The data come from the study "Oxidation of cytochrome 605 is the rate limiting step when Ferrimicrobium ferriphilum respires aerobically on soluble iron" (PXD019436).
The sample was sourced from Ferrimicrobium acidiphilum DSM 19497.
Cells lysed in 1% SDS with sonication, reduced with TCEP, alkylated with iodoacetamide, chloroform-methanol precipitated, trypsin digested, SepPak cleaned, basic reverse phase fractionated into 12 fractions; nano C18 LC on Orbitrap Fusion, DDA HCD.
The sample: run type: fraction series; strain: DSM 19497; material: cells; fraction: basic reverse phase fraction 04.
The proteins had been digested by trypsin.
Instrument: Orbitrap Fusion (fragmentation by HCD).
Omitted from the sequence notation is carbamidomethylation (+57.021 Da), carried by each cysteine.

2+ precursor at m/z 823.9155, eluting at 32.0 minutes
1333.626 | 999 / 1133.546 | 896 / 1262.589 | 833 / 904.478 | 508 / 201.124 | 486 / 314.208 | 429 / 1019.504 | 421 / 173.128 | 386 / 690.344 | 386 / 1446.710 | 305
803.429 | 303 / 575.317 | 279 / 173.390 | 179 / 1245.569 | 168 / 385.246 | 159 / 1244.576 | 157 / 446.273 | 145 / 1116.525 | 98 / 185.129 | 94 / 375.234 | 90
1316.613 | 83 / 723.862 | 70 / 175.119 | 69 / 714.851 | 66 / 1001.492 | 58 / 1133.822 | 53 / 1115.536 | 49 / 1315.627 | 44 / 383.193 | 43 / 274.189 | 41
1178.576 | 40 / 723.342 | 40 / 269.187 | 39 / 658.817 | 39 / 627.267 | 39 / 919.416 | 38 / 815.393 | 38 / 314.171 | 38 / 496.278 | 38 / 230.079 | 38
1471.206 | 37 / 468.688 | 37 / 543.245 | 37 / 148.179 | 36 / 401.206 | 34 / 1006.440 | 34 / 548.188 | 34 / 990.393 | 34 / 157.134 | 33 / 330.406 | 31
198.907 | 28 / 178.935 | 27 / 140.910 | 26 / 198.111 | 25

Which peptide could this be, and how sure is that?
SILAENDTLDEATVR
Estimated confidence: 0.99
Lower-ranked matches: nothing close

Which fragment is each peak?
175.12 -> y1; 274.19 -> y2; 375.23 -> y3; 446.27 -> y4; 575.32 -> y5; 690.34 -> y6; 803.43 -> y7; 904.48 -> y8; 1019.50 -> y9; 1133.55 -> y10; 1262.59 -> y11; 1333.63 -> y12; 1446.71 -> y13; 723.86 -> y13++; 201.12 -> b2; 314.21 -> b3; 385.25 -> b4; 1001.49 -> y9-H2O; 1115.54 -> y10-H2O; 1116.53 -> y10-NH3; 1244.58 -> y11-H2O; 1245.57 -> y11-NH3; 1315.63 -> y12-H2O; 714.85 -> y13-H2O++; 496.28 -> b5-H2O; 173.13 -> a2; 157.13 -> internal-LA-CO; 185.13 -> internal-LA; 230.08 -> internal-ND; 314.17 -> internal-LAE; 401.21 -> internal-EATV

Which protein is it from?
Carbon monoxide dehydrogenase small chain (coxS, A0A0D8FWN7), residues 112 to 126.

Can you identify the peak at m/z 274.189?
m/z 274.189: y2, the last 2 residues (VR), charge 1+.

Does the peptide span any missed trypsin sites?
None present.